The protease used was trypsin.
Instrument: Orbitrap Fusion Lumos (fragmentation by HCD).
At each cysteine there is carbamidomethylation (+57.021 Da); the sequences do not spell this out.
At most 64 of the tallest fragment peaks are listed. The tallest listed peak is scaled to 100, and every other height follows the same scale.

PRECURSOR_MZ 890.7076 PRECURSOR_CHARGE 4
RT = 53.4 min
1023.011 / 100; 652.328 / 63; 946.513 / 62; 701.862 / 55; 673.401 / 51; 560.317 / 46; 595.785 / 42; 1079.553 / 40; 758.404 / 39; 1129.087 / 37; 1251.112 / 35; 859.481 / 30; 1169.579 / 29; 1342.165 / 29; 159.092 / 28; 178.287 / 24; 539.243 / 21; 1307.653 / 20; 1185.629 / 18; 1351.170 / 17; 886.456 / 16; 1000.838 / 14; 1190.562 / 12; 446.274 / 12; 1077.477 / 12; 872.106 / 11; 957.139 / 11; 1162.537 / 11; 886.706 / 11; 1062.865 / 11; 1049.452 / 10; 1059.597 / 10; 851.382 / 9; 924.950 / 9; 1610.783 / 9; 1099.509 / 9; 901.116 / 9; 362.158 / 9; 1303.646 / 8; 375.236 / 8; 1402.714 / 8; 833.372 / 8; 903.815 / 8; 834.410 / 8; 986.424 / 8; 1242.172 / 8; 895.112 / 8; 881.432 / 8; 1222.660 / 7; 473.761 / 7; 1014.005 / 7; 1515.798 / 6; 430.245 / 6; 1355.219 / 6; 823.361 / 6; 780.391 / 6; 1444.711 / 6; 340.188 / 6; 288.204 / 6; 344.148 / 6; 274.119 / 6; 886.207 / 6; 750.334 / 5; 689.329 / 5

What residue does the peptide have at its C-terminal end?
Arginine, symbol R.

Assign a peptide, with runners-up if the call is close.
SHHPYQTPELLVLPVTHGDTDYLSWLNASLR - 99%

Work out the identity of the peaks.
159.092 Imm-W
274.119 SW internal
288.204 y(2)
340.188 PEL internal
344.148 b(3)-18
362.158 b(3)
375.236 y(3)
430.245 y(7)(2+)
446.274 y(4)
473.761 y(8)(2+)
539.243 b(9)(2+)
560.317 y(5)
595.785 b(10)(2+)
652.328 b(11)(2+)
673.401 y(6)
701.862 b(12)(2+)
750.334 b(6)
758.404 b(13)(2+)
833.372 b(7)-18
834.410 b(22)(3+)
851.382 b(7)
859.481 y(7)
872.106 b(23)(3+)
886.207 prec-18(4+)
886.456 prec-17(4+)
886.706 prec-17(4+) 13C
901.116 b(24)(3+)
903.815 y(24)(3+)
924.950 y(16)(2+)
946.513 y(8)
1000.838 b(26)(3+)
1014.005 y(18)-18(2+)
1023.011 y(18)(2+)
1059.597 y(9)
1077.477 b(9)
1079.553 y(19)(2+)
1129.087 y(20)(2+)
1169.579 b(21)(2+)
1185.629 y(21)(2+)
1190.562 b(10)
1222.660 y(10)
1242.172 y(22)(2+)
1251.112 b(22)(2+)
1303.646 b(11)
1307.653 b(23)(2+)
1342.165 b(24)-18(2+)
1351.170 b(24)(2+)
1355.219 y(24)(2+)
1402.714 b(12)
1515.798 b(13)
1610.783 y(14)

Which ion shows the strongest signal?
Identity of m/z 1023.011: y(18)(2+) - the last 18 residues (PVTHGDTDYLSWLNASLR), charge 2+.

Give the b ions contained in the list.
b3, b6, b7, b9, b10, b11, b12, b13, b21, b22, b23, b24 and b26.

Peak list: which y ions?
y2, y3, y4, y5, y6, y7, y8, y9, y10, y14, y16, y18, y19, y20, y21, y22 and y24.

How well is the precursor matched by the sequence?
m/z (calc) = 890.7047; error = +3.3 ppm.